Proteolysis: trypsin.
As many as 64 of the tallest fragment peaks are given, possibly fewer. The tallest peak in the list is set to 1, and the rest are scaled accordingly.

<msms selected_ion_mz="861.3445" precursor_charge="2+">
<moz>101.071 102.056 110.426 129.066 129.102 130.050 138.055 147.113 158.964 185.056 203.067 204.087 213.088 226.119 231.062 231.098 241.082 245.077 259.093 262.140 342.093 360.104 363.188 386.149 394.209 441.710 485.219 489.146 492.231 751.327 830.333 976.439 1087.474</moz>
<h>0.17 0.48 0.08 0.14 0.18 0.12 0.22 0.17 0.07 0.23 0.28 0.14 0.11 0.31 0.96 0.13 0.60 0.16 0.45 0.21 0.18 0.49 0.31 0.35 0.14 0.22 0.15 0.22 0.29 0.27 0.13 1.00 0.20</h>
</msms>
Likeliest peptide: DDEEEQPQC[Carbamidomethyl]VETDK - 0.99
Chemical formula: C67H104N18O33S
Theoretical neutral mass: 1720.6734 Da
Explained intensity: 84%
Bonds covered: 9 of 13
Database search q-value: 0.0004
Cleavage: one end was not made by the enzyme
Order not shown by the fragments: E5-Q6, P7-Q8, C9-V10
Marked peaks:
101.071 imm Q
102.056 imm E
129.102 y1-H2O
147.113 y1
203.067 a2
213.088 internal ET-H2O
226.119 internal QP
231.062 b2
231.098 internal ET
241.082 internal EE-H2O
245.077 internal DE
259.093 internal EE
262.140 y2
342.093 b3-H2O
360.104 b3
363.188 y3
386.149 internal PQC[Carbamidomethyl]
485.219 internal PQC[Carbamidomethyl]V
489.146 b4
492.231 y4
751.327 y6
976.439 y8
1087.474 y9-NH3